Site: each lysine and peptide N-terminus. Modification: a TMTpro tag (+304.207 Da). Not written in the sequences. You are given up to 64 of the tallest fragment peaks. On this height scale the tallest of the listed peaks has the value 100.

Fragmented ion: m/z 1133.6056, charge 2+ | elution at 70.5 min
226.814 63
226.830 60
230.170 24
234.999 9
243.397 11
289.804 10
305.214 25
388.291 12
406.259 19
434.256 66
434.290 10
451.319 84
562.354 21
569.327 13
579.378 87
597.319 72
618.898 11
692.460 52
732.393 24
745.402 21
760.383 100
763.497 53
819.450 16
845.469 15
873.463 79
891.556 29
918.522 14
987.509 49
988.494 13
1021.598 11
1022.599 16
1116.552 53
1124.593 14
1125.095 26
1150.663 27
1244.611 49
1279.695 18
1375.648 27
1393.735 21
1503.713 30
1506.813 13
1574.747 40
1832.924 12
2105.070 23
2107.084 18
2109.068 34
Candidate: EYYLNEQMQAIQK
Confidence in the match: 0.99
Monoisotopic mass: 2265.1960 Da
Bond coverage: 12 of 12
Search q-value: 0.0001
Protein match: Lon protease (lon, Q6MH16)
Organism: Bdellovibrio bacteriovorus
Assigned peaks: 305.214 tag ion; 406.259 a1; 434.256 b1; 434.290 y1-NH3; 451.319 y1; 562.354 y2-NH3; 569.327 a2; 579.378 y2; 597.319 b2; 692.460 y3; 732.393 a3; 745.402 y10-NH3^2; 760.383 b3; 763.497 y4; 845.469 a4; 873.463 b4; 891.556 y5; 987.509 b5; 1022.599 y6; 1116.552 b6; 1124.593 parent-H2O^2; 1125.095 parent-NH3^2; 1150.663 y7; 1244.611 b7; 1279.695 y8; 1375.648 b8; 1393.735 y9; 1503.713 b9; 1506.813 y10; 1574.747 b10

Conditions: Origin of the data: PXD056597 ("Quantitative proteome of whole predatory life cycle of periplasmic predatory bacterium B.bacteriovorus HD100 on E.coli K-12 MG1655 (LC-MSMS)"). This sample is of Bdellovibrio bacteriovorus HD100 origin. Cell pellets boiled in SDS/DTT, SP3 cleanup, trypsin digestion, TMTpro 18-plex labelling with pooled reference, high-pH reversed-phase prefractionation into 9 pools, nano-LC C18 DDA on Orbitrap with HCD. The sample: strain: HD100 and K-12 MG1655; material: cell pellet; genotype: wild type; medium: Ca/HEPES buffer. Enzyme: trypsin. Note that the instrument was Orbitrap Fusion Lumos.